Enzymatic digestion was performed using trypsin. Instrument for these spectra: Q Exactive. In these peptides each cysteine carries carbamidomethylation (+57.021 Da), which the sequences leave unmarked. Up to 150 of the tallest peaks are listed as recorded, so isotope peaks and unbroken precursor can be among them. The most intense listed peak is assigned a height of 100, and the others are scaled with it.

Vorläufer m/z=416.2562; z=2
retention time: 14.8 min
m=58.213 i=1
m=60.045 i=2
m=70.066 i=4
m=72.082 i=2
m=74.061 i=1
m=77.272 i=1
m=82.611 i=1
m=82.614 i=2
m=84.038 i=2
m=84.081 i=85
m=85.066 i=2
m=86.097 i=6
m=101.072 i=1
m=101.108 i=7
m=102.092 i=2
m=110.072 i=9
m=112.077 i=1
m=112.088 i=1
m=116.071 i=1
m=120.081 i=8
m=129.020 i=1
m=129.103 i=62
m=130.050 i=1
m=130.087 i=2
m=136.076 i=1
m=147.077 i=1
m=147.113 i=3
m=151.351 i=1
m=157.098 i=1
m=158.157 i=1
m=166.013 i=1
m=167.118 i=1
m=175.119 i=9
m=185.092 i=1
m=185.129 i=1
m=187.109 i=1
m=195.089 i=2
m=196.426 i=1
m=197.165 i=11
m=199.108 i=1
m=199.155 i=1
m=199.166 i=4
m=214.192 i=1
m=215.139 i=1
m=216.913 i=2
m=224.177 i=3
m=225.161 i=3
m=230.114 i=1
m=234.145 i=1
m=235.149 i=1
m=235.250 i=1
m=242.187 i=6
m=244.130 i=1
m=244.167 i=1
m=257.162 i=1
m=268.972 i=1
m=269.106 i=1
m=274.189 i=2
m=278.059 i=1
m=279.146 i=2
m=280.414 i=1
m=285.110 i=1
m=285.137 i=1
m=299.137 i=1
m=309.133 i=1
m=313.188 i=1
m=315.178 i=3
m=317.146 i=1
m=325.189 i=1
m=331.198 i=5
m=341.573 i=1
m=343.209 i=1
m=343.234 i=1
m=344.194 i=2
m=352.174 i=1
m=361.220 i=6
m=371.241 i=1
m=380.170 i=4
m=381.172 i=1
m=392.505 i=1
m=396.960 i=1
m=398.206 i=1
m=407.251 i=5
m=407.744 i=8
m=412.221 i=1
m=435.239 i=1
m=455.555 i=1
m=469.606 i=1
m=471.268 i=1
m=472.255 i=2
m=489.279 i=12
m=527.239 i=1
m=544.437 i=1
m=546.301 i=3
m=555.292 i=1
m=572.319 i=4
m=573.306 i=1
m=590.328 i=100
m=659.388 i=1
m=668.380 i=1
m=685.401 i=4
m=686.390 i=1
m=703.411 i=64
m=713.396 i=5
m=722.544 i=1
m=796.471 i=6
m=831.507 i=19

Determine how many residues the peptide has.
7 residues long.

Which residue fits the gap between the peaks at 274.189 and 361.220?
The step is 87.031; serine (S) has residue mass 87.032 and matches it.

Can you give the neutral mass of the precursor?
Taking the proton mass 1.00728 off the m/z and then multiplying by 2 gives 830.498 Da.

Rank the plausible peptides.
KLTQSVR
Probability: 0.99

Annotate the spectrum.
60.05 is immonium S | 72.08 is immonium V | 74.06 is immonium T | 84.08 is immonium K-NH3 | 86.10 is immonium L/I | 101.07 is immonium Q | 101.11 is a1 | 112.09 is immonium R-NH3 | 175.12 is y1 | 187.11 is int SV | 214.19 is a2 | 215.14 is int LT | 224.18 is b2-H2O | 225.16 is b2-NH3 | 230.11 is int TQ | 242.19 is b2 | 257.16 is y2-NH3 | 274.19 is y2 | 299.14 is int TQS-H2O | 317.15 is int TQS | 343.21 is y3-H2O | 343.23 is b3 | 344.19 is y3-NH3 | 361.22 is y3 | 407.25 is prec-H2O^2 | 407.74 is prec-NH3^2 | 471.27 is y4-H2O | 472.26 is y4-NH3 | 489.28 is y4 | 572.32 is y5-H2O | 573.31 is y5-NH3 | 590.33 is y5 | 685.40 is y6-H2O | 686.39 is y6-NH3 | 703.41 is y6 | 831.51 is prec

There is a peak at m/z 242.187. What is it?
The ion b2 gives the peak at m/z 242.187; it corresponds to the first 2 residues (KL), charge 1+.

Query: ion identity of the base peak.
m/z 590.328 corresponds to y5, i.e. the last 5 residues (TQSVR), charge 1+.